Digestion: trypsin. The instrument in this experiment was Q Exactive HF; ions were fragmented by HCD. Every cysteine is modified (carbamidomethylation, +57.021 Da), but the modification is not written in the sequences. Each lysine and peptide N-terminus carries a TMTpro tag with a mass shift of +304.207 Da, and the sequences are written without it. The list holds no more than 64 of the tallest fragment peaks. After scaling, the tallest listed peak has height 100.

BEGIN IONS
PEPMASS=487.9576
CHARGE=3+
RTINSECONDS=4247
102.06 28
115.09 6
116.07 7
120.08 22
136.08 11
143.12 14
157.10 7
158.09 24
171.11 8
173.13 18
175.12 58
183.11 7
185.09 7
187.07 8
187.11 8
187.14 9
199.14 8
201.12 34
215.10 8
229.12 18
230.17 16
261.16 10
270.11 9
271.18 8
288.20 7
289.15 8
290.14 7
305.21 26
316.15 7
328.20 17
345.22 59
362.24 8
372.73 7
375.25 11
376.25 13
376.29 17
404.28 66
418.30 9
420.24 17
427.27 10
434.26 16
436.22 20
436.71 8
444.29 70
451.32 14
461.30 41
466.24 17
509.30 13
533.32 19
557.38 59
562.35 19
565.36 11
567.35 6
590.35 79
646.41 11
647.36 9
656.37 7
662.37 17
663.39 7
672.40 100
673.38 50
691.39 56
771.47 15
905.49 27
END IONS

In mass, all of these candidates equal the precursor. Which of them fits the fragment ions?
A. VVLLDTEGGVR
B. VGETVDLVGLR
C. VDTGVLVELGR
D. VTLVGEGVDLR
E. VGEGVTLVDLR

Choose B, VGETVDLVGLR. b and y ions matched to peaks: 2 for A, 12 for B, 3 for C, 3 for D and 6 for E.

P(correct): 99%
Peak assignments: [(102.06, "immonium E"), (143.12, "int(GL-CO)"), (157.10, "int(VG)"), (158.09, "y1-NH3"), (171.11, "int(GL)"), (173.13, "int(TV-CO)"), (175.12, "y1"), (183.11, "int(TV-H2O)"), (187.07, "int(GE)"), (187.11, "int(VD-CO)"), (201.12, "int(TV)"), (215.10, "int(VD)"), (229.12, "int(DL)"), (271.18, "y2-NH3"), (288.20, "y2"), (305.21, "tag ion"), (316.15, "int(TVD)"), (328.20, "y3-NH3"), (345.22, "y3"), (376.29, "a1"), (404.28, "b1"), (427.27, "y4-NH3"), (444.29, "y4"), (461.30, "b2"), (557.38, "y5"), (562.35, "a3"), (590.35, "b3"), (663.39, "a4"), (672.40, "y6"), (673.38, "b4-H2O"), (691.39, "b4"), (771.47, "y7"), (905.49, "b6")]